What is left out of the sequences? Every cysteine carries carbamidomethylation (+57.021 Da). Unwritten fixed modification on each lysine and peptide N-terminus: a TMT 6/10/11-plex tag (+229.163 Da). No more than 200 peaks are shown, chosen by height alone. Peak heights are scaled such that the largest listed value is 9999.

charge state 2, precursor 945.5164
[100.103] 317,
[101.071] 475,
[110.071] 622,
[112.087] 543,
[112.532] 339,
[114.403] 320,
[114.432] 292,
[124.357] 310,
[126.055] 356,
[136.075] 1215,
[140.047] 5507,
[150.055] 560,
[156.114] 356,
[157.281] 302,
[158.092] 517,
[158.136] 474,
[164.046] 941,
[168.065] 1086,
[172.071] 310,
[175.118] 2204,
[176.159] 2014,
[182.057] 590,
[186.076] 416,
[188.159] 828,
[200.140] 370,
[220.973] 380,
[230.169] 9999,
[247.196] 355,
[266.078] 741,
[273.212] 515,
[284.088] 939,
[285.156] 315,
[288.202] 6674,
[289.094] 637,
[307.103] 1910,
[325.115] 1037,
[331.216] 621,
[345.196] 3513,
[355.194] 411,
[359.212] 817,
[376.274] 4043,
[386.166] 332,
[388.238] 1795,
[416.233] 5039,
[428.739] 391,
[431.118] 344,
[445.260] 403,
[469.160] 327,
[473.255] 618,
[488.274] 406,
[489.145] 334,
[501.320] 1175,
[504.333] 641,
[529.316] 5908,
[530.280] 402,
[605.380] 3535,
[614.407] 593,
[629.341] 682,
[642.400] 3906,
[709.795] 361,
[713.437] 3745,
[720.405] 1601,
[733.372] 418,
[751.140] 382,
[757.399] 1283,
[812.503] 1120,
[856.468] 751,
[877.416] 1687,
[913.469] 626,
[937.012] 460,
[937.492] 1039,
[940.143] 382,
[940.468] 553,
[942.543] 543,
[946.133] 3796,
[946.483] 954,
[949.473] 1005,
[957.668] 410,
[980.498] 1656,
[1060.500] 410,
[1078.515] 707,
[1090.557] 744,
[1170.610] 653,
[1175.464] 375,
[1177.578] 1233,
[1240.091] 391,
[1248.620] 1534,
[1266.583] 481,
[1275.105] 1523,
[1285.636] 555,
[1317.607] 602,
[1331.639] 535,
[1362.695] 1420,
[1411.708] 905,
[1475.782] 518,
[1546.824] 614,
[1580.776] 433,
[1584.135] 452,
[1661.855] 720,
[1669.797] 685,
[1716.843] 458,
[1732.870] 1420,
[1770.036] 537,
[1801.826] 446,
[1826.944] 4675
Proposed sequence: DALLAVENDDTQK - 99%
Modifications: only the fixed ones; Calculated mass: 1889.0148 Da; Precursor mass error: +1.8 ppm; Bonds covered: 11 of 12; Protein match: Uncharacterized protein (NEMVEDRAFT_v1g232854, A7S833); Location: 158-170; Measured neutral mass: 1889.018 Da; Residues whose order the peaks leave open: N8-D9
Peak identities:
230.169 → tag ion
529.316 → b3
416.233 → b2
376.274 → y1
642.400 → b4
713.437 → b5
605.380 → y3
345.196 → b1
388.238 → a2
720.405 → y4
1248.620 → y9
1177.578 → y8
501.320 → a3
812.503 → b6
949.473 → y6
1078.515 → y7
1170.610 → b9
504.333 → y2
614.407 → a4
1285.636 → b10
101.071 → imm. Q
1060.500 → y7-H2O

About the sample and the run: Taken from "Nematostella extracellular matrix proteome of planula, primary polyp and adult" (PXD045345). In terms of species, the sample is from Nematostella vectensis. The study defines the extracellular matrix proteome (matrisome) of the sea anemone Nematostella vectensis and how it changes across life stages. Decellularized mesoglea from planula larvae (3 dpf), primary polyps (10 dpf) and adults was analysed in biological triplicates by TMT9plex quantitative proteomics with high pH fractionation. Recorded for this sample: material: decellularized mesoglea (extracellular matrix). Cleavage enzyme: trypsin. Instrument of acquisition: Q Exactive.